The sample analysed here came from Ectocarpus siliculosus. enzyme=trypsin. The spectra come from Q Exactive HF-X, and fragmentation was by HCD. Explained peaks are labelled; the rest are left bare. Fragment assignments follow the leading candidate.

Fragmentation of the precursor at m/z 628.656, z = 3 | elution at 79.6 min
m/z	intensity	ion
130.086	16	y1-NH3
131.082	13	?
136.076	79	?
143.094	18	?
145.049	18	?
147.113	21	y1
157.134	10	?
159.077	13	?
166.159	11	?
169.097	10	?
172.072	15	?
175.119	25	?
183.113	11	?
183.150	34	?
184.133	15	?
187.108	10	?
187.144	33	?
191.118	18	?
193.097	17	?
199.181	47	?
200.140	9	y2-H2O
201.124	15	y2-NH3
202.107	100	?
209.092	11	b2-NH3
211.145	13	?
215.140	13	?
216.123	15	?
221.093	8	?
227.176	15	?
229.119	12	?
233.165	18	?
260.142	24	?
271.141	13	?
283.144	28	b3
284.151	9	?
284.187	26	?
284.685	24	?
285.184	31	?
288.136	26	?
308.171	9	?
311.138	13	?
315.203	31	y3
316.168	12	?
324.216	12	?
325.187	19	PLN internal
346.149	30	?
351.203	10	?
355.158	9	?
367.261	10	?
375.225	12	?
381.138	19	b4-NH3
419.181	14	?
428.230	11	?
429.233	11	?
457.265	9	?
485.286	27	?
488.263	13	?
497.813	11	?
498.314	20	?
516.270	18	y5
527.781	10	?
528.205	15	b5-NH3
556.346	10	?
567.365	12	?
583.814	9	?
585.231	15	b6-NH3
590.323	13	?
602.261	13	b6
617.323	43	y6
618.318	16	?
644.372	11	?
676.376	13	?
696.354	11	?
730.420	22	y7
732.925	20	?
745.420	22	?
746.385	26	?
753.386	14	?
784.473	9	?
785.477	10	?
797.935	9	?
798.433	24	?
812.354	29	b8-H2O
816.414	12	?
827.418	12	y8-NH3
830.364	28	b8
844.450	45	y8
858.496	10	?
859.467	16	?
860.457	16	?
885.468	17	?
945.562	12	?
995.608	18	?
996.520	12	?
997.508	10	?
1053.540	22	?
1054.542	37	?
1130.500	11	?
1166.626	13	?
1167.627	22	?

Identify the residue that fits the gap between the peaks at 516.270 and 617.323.
For a gap of 101.053, the match is threonine (T), with residue mass 101.048.

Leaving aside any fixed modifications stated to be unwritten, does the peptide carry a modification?
Nope.

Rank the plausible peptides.
QPGDFGLDPLNLTSNPAK - firm, 99%

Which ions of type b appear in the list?
b3, b6 and b8.

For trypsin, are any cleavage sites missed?
It has none.